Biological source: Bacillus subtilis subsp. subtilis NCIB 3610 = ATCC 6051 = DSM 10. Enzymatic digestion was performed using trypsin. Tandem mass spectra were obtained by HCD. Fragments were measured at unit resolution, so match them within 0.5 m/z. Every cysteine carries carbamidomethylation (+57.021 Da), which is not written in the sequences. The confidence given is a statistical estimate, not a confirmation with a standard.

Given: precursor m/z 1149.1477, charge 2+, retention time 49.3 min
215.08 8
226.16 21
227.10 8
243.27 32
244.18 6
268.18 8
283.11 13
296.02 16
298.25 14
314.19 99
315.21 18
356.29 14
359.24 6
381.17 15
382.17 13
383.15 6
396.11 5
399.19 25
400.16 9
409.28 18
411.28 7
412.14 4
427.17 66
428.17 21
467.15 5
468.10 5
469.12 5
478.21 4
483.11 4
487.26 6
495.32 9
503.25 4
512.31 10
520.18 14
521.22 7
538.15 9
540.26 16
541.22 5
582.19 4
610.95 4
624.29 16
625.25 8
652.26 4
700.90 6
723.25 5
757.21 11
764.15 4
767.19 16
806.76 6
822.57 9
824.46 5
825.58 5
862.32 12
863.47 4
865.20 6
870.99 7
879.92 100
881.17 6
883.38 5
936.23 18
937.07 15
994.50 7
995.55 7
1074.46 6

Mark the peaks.
359.24 is y3 | 487.26 is y4 | 624.29 is y5 | 723.25 is y6 | 824.46 is y7 | 994.50 is y9 | 610.95 is y11 2+ | 767.19 is y15 2+ | 879.92 is y17 2+ | 936.23 is y18 2+ | 243.27 is b2 | 314.19 is b3 | 427.17 is b4 | 540.26 is b5 | 296.02 is b3-H2O | 409.28 is b4-H2O | 215.08 is a2 | 399.19 is a4 | 512.31 is a5 | 428.17 is b4 M+1 | 541.22 is b5 M+1 | 625.25 is y5 M+1

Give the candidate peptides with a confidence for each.
ELAILPQGPSAPEGLTVHQLVK
Match probability: 0.99

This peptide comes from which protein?
Probable siderophore transport system ATP-binding protein YusV (yusV, O32188), residues 80 to 101.

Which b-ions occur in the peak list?
b2, b3, b4 and b5.